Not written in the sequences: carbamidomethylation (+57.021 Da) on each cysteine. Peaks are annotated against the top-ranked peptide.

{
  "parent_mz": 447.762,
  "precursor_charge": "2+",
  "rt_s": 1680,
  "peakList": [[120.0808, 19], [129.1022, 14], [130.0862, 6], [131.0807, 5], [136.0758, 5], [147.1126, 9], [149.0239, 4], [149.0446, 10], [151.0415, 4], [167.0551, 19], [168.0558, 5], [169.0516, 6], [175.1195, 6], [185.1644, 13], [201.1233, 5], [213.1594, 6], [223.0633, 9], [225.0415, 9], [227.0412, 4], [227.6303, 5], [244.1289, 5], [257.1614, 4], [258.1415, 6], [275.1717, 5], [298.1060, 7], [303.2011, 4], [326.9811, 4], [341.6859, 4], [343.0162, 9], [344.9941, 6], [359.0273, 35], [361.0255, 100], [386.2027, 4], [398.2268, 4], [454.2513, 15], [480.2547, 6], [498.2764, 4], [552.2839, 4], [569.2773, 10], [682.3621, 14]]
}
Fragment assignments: 454.2513 (y4); 682.3621 (y6); 185.1644 (a2); 569.2773 (y5); 213.1594 (b2); 175.1195 (y1); 227.6303 (y4^2+); 398.2268 (y7^2+); 341.6859 (y6^2+)
Peptide candidates: {"VLLDHAAR": "secure, 98%"}
Elemental formula: C39H67N13O11
Monoisotopic mass: 893.5083 Da
Bond coverage: 5 of 7
Precursor neutral mass: 893.509 Da
Order not fixed by the main ion series: H5-A7

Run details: enzyme=trypsin. Setup: Q Exactive, HCD.